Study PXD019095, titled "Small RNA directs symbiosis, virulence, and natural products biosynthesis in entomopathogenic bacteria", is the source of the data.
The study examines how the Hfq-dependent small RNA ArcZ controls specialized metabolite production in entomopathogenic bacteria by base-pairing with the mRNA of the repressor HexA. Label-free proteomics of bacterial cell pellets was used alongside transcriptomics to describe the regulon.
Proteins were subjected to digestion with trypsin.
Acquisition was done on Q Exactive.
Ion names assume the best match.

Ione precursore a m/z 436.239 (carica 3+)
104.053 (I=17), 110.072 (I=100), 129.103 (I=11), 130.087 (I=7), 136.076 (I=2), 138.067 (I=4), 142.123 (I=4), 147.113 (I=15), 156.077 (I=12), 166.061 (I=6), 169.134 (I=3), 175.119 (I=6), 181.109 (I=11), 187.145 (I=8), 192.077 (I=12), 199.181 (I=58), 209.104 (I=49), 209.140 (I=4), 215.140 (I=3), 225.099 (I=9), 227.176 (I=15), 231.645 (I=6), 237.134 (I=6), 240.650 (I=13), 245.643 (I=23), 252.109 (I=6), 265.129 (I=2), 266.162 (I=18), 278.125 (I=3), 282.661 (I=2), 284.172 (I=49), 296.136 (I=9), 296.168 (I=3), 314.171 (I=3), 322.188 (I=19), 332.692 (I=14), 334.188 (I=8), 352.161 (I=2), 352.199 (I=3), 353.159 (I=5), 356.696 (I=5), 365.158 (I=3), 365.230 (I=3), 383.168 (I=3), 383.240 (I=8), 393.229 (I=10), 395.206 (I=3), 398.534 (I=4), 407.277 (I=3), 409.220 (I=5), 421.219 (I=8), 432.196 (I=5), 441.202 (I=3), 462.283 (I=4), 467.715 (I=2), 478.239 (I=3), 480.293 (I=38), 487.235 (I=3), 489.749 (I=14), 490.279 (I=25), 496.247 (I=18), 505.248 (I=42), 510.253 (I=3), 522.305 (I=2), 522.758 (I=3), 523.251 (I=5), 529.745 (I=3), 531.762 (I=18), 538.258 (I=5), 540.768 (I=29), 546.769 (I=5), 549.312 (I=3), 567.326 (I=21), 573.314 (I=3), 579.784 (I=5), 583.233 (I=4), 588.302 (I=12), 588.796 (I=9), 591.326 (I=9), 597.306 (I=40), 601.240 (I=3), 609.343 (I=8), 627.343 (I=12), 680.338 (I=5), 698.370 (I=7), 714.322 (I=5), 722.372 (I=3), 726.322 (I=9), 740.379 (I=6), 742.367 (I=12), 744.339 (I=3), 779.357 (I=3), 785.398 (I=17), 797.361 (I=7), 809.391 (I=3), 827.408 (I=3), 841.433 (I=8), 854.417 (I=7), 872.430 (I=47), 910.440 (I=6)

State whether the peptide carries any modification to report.
No, none.

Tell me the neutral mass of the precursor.
1305.695 Da, from (m/z − 1.00728) × 3.

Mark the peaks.
147.113: y1 | 284.172: y2 | 383.240: y3 | 480.293: y4 | 240.650: y4^2+ | 567.326: y5 | 698.370: y6 | 785.398: y7 | 872.430: y8 | 505.248: y9^2+ | 540.768: y10^2+ | 597.306: y11^2+ | 227.176: b2 | 522.305: b5 | 740.379: b7 | 827.408: b8 | 129.103: y1-H2O | 130.087: y1-NH3 | 266.162: y2-H2O | 365.230: y3-H2O | 462.283: y4-H2O | 549.312: y5-H2O | 854.417: y8-H2O | 496.247: y9-H2O^2+ | 531.762: y10-H2O^2+ | 588.302: y11-H2O^2+ | 588.796: y11-NH3^2+ | 591.326: b6-H2O | 296.168: b6-H2O^2+ | 722.372: b7-H2O | 809.391: b8-H2O | 199.181: a2 | 181.109: AH-CO internal | 209.104: AH internal | 209.140: VH-CO internal | 225.099: HS internal | 237.134: VH internal | 278.125: AHS-H2O internal | 296.136: AHS internal | 334.188: PVH internal | 383.168: AHSS internal | 409.220: LAHS internal | 421.219: SPVH internal | 104.053: immonium M | 110.072: immonium H

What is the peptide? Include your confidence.
LLAHSSMSPVHK, 99%
Apparently also in the isolation window: ITNHVDHPAFR/3 at m/z 436.23, with 175.119: y1 | 215.140: b2 | 322.188: y2 | 393.229: y3 | 490.279: y4 | 627.343: y5 | 680.338: b6 | 742.367: y6 | 841.433: y7